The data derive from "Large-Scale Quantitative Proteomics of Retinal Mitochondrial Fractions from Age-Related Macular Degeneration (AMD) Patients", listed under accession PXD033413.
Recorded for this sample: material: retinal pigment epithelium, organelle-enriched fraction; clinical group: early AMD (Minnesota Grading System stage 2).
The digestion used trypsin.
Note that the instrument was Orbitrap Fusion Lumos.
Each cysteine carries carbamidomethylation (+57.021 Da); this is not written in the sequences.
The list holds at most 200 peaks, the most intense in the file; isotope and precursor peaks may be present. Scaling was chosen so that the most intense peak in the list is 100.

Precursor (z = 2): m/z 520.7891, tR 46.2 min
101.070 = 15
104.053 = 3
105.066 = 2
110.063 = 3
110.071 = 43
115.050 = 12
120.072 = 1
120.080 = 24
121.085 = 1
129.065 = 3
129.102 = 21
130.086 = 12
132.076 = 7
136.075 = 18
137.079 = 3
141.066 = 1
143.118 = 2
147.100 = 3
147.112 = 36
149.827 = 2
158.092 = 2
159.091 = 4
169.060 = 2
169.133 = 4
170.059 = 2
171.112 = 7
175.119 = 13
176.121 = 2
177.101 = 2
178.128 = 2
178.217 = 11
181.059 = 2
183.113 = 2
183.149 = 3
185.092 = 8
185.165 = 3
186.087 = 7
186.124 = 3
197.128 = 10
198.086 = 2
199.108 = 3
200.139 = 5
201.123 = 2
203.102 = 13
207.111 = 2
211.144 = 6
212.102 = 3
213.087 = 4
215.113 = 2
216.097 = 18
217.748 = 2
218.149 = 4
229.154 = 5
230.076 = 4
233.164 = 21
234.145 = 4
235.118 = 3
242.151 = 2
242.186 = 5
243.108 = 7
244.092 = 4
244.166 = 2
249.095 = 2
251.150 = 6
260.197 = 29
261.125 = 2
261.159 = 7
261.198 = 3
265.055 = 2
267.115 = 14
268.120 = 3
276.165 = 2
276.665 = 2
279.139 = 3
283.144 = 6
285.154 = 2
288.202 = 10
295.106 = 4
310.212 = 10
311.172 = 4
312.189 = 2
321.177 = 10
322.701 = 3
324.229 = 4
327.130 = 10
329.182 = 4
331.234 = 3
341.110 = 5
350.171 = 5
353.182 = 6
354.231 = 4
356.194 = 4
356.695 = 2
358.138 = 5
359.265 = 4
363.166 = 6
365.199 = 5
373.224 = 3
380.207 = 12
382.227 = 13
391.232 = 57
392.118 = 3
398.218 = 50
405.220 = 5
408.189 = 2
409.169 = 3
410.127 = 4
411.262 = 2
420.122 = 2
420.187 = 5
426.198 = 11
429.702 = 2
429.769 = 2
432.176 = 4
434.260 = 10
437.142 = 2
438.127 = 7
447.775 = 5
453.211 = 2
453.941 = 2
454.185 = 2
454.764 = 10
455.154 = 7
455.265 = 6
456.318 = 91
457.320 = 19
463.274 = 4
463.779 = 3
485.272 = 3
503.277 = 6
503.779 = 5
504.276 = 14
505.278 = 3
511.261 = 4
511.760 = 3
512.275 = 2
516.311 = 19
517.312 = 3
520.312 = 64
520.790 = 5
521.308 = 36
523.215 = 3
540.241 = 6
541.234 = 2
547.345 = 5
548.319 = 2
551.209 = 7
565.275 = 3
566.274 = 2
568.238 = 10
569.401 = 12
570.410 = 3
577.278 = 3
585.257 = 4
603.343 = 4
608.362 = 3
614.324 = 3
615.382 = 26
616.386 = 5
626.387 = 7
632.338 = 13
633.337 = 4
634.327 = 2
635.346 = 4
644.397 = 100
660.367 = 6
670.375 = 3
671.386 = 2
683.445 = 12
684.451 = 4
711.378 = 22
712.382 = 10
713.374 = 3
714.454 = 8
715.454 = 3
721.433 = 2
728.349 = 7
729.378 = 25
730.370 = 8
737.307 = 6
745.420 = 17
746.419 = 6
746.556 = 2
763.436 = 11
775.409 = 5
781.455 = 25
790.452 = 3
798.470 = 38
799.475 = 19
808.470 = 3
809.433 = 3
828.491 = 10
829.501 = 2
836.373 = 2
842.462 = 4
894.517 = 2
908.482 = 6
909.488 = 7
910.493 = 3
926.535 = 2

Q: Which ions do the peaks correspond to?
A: 456.318 = y4, 798.470 = y7, 147.112 = y1, 260.197 = y2, 129.102 = y1-H2O, 799.475 = y7 iso1, 457.320 = y4 iso1, 101.070 = immonium Q, 130.086 = y1-NH3, 683.445 = y6, 569.401 = y5, 115.050 = b2, 454.764 = y8-H2O²⁺, 568.238 = b6-NH3, 310.212 = internal IPV, 455.154 = b5-NH3, 243.108 = b3, 455.265 = y8-H2O²⁺ iso1, 358.138 = b4, 341.110 = b4-NH3, 242.186 = y2-H2O, 520.790 = precursor²⁺, 684.451 = y6 iso1, 585.257 = b6, 359.265 = y3, 570.410 = y5 iso1, 261.198 = y2 iso1, 926.535 = y8, 512.275 = precursor-NH3²⁺, 215.113 = a3

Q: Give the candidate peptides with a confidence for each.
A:
1. GGQDNIPVLK (prob. 0.99)

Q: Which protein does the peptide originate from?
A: Sodium/potassium-transporting ATPase subunit alpha-3 (ATP1A3, P13637), residues 425 to 434.

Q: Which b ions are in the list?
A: b2, b3, b4 and b6.

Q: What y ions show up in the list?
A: y1, y2, y3, y4, y5, y6, y7 and y8.

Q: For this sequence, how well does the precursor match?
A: The theoretical m/z is 520.7904, which gives an error of -2.5 ppm.